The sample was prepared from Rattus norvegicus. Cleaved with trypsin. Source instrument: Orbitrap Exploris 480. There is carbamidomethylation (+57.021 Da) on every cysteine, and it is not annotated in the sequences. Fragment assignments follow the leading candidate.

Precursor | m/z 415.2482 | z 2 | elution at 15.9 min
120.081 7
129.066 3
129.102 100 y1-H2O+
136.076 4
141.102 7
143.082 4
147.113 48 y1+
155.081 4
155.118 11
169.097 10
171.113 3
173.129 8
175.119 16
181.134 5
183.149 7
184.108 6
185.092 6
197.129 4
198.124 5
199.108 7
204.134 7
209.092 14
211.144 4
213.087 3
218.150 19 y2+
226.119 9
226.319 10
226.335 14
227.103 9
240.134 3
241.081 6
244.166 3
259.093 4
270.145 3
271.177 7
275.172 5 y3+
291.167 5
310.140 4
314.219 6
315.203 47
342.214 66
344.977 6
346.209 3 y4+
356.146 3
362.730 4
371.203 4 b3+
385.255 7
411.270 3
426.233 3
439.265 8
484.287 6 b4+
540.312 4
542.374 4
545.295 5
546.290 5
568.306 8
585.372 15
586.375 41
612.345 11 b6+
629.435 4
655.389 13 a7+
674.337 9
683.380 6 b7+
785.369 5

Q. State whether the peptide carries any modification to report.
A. No, nothing to report.

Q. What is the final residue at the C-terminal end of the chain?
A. Lysine (K)

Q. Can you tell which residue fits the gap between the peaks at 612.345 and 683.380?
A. The peaks are 71.035 apart, matching alanine (A) with residue mass 71.037.

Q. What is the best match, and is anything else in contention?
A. RVDLAGAK
Certainty: high, 99%

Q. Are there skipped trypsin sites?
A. n = 1; after R1.

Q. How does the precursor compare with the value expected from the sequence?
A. Theory gives m/z 415.2482; the error is then +0.1 ppm.

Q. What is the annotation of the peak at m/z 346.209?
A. That peak, m/z 346.209, is y4+: the last 4 residues (AGAK), charge 1+.